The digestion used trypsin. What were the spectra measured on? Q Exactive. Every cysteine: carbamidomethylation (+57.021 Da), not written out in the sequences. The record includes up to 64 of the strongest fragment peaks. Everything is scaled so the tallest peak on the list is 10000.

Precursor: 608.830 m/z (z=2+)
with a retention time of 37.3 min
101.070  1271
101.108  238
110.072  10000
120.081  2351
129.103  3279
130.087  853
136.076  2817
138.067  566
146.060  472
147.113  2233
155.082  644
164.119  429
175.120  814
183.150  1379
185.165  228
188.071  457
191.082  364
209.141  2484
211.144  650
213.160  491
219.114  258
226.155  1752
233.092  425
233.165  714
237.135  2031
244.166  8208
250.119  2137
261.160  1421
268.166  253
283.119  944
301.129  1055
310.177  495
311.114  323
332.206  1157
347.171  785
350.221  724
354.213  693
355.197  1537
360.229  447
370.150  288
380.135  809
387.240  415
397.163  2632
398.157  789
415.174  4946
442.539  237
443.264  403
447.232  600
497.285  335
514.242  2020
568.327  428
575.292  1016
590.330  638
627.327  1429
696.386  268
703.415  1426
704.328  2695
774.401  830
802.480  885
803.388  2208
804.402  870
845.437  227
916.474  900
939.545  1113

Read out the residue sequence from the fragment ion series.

Precursor (2+) at m/z 608.830: neutral mass 1215.645 Da.

y ions in order from the C-terminus, measured from water plus a proton (19.018):
y1 147.113: +128.095 = K
y2 244.166: +97.053 = P
y4 443.264: +199.098 = a gap that could be A + Q
y5 590.330: +147.066 = F
y6 703.415: +113.085 = L/I
y7 802.480: +99.065 = V
y8 939.545: +137.065 = H
Subtract the last y ion from the whole peptide (MH+): 277.11 = a gap that could be N + Y

b ladder (N-terminus first), start = proton (1.007):
b(n) 415.174: +414.167 = unidentified residues
b(n) 514.242: +99.068 = V
b(n) 627.327: +113.085 = L/I
b(n) 774.401: +147.074 = F
b(n) 845.437: +71.036 = A
MH+ - H2O - last b ion: 353.21 = unidentified residues

Joining the ladders at b 845.437 and y 244.166: 128.06 = Q

Combined: [277.11]HVLFAQPK. These steps give only the mass of each gap. I and L are not distinguished.

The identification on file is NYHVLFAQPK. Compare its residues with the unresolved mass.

277.11: NY, 277.106 by calculation
Its calculated mass is 1215.640 Da, and the precursor gives 1215.645.

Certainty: 99%
Annotated peaks: {"imm(H)": 110.072, "y2": 244.166, "b3": 415.174, "y1-H2O": 129.103, "imm(Y)": 136.076, "b3-H2O": 397.163, "internal HV-CO": 209.141, "imm(F)": 120.081, "y1": 147.113, "a2": 250.119, "internal HV": 237.135, "b4": 514.242, "y2-H2O": 226.155, "y3-NH3": 355.197, "b5": 627.327, "y6": 703.415, "internal LF": 261.160, "imm(Q)": 101.070, "y8": 939.545, "internal YH": 301.129, "y7": 802.480, "y1-NH3": 130.087, "b6": 774.401, "internal FAQ": 347.171, "internal HVL": 350.221, "internal LF-CO": 233.165, "y3-H2O": 354.213, "y5": 590.330, "internal VL": 213.160, "internal VLF": 360.229, "y4": 443.264, "internal HVLF": 497.285, "internal FA": 219.114, "imm(K)": 101.108, "internal VL-CO": 185.165, "b7": 845.437}